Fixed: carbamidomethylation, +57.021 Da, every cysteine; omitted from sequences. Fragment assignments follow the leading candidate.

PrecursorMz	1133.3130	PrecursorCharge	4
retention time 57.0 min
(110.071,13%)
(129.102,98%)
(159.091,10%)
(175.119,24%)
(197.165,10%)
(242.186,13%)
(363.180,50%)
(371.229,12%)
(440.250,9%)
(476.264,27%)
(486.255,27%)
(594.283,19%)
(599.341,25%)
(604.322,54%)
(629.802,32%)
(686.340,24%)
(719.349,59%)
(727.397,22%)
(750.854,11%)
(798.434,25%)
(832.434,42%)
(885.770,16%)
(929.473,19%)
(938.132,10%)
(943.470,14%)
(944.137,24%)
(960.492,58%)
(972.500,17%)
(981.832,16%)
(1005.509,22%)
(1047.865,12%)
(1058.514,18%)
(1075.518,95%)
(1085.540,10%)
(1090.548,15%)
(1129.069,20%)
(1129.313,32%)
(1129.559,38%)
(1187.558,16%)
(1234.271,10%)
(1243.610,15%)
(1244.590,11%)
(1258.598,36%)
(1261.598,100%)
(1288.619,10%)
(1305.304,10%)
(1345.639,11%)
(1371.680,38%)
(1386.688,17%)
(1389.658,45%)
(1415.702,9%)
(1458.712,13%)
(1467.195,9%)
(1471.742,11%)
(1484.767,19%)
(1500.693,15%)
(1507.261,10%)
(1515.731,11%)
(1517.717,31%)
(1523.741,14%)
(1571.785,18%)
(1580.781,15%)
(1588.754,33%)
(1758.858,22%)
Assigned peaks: 1261.60: y10, 1075.52: y9, 719.35: y6, 960.49: y8, 604.32: y5, 363.18: y3, 1389.66: y11, 832.43: y7, 1371.68: b13, 1258.60: b12, 1588.75: y13, 629.80: b12++, 1517.72: y12, 486.26: b4, 476.26: y4, 798.43: b8, 599.34: b5, 686.34: b13++, 175.12: y1, 1758.86: y15, 727.40: b7, 594.28: b11++, 929.47: b9, 1484.77: b14, 1058.51: b10, 1386.69: b25++, 1187.56: b11, 1090.55: b30+++, 1500.69: y12-NH3, 1523.74: y26++, 943.47: y8-NH3, 242.19: b2, 110.07: H immonium, 1047.87: b29+++, 371.23: b3, 1471.74: b27++, 750.85: y12-NH3++, 1507.26: b28++, 1288.62: y22++, 159.09: W immonium, 1467.20: y25++
Proposed peptide: KIEDLGAAMEEALILDNKYTEHSTVGLAQQWDQLDQLGMR (near certain)
Formula: C196H313N53O66S2
Monoisotopic mass: 4529.2207 Da
Explained intensity: 72%
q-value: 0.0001
Protein: Spectrin alpha chain, non-erythrocytic 1 (SPTAN1, Q13813)
Protein positions: 2264-2303

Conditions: The sample under study is from Homo sapiens. Cleaved with trypsin. Mass spectrometer: Q Exactive. Fragmentation method: HCD.